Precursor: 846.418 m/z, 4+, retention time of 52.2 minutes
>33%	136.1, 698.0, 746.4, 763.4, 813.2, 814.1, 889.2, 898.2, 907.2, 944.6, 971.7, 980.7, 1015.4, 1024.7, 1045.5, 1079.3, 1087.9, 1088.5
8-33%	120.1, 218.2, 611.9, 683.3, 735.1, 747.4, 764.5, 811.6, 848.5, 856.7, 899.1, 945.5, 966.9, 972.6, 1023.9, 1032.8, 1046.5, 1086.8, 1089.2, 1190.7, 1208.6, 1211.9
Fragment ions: y2+ +AK at 218.2, y7+ at 746.4, y9+ +VV at 944.6, y10+ +T at 1045.5, y11+ +Y at 1208.6, b10++ at 611.9, b12++ +FV at 735.1, b13++ +G at 763.4, b14++ +V at 813.2, b15++ +S at 856.7, b16++ +T at 907.2, b17++ +F at 980.7, b18++ +S at 1023.9, b18+++ at 683.3, b19++ +Q at 1087.9, y11-H2O+ at 1190.7, b16-H2O++ at 898.2, b17-H2O++ at 971.7, y29+++ or b19-H2O++ at 1079.3, imm F at 120.1, imm Y at 136.1, y7+ iso1 at 747.4, y9+ iso1 at 945.5, y10+ iso1 at 1046.5
Possible identities:
* FTC[Carbamidomethyl]SGK[Carbamidomethyl]PIHHFVGVSTFSQYTVVDENAVAK, 0.20
* FTC[Carbamidomethyl]SGKPIH[Carbamidomethyl]HFVGVSTFSQYTVVDENAVAK, 0.10
* FTC[Carbamidomethyl]SGKPIHH[Carbamidomethyl]FVGVSTFSQYTVVDENAVAK, 0.10
* something unlisted, 0.60
Observed mass: 3381.643 Da

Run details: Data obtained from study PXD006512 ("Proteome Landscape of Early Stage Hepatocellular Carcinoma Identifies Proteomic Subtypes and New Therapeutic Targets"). The sample derives from Homo sapiens. Protein cleavage by trypsin. Peptides were fragmented with HCD and the spectra were recorded on Orbitrap Fusion. Low-resolution MS/MS; allow 0.5 m/z on fragment masses.